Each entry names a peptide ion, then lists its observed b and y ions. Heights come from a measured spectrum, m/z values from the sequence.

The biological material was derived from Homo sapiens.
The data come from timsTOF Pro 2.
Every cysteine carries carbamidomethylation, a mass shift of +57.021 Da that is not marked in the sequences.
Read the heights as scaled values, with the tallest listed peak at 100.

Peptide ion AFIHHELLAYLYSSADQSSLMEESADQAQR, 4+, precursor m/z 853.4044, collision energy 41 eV
* 368.182[100] (b6++)
* 502.273[44] (y4)
* 516.785[100] (b9++)
* 582.751[52] (y10++)
* 598.317[74] (b10++)
* 654.859[92] (b11++)
* 688.337[56] (y6)
* 775.369[54] (y7)
* 904.412[99] (y8)
* 961.525[34] (b8)
* 980.484[42] (b17++)
* 1033.454[34] (y9)
* 1164.495[21] (y10)
* 1195.626[75] (b10)
* 1308.710[52] (b11)
* 1451.643[32] (y13)

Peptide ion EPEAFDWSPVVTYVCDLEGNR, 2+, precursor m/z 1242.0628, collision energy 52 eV
* 346.183[75] (y3)
* 574.251[42] (b5)
* 588.310[92] (y5)
* 689.278[63] (b6)
* 703.337[48] (y6)
* 863.368[46] (y7)
* 875.357[100] (b7)
* 962.389[19] (b8)
* 962.436[55] (y8)
* 1125.499[45] (y9)
* 1158.510[35] (b10)
* 1226.547[35] (y10)
* 1257.579[75] (b11)
* 1325.615[65] (y11)
* 1521.690[23] (b13)
* 1521.737[42] (y13)
* 1608.769[16] (y14)

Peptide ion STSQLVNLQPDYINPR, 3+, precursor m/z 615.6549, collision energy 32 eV
* 615.317[81] (y10++)
* 730.373[72] (b7)
* 777.389[36] (y6)
* 828.939[49] (y14++)
* 843.457[100] (b8)
* 874.442[58] (y7)
* 879.463[18] (y15++)
* 971.516[35] (b9)
* 1002.500[36] (y8)
* 1115.584[41] (y9)

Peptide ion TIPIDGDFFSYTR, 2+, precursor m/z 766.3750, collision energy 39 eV
* 215.139[23] (b2)
* 276.167[14] (y2)
* 439.230[16] (y3)
* 526.262[43] (y4)
* 597.324[18] (b6)
* 673.330[28] (y5)
* 820.399[43] (y6)
* 935.426[25] (y7)
* 992.447[54] (y8)
* 1006.488[17] (b9)
* 1107.474[100] (y9)
* 1220.558[40] (y10)
* 1317.611[32] (y11)

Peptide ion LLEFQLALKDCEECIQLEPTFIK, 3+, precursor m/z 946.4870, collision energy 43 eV
* 227.175[45] (b2)
* 260.197[52] (y2)
* 356.218[67] (b3)
* 424.250[40] (y7++)
* 503.286[60] (b4)
* 508.313[56] (y4)
* 544.821[48] (y9++)
* 605.366[95] (y5)
* 624.836[49] (y10++)
* 631.345[62] (b5)
* 730.876[57] (b12++)
* 734.408[59] (y6)
* 744.429[50] (b6)
* 795.398[46] (b13++)
* 815.466[46] (b7)
* 847.492[48] (y7)
* 875.413[100] (b14++)
* 891.408[56] (y14++)
* 928.550[25] (b8)
* 931.955[25] (b15++)
* 955.455[52] (y15++)
* 975.551[57] (y8)
* 995.984[55] (b16++)
* 1011.997[34] (y16++)
* 1047.516[59] (y17++)
* 1052.526[32] (b17++)
* 1088.635[71] (y9)
* 1104.058[58] (y18++)
* 1168.087[56] (y19++)
* 1171.672[24] (b10)
* 1241.621[32] (y20++)
* 1248.666[45] (y10)
* 1289.632[31] (b21++)
* 1306.143[26] (y21++)
* 1331.703[25] (b11)
* 1377.708[30] (y11)
* 1589.788[22] (b13)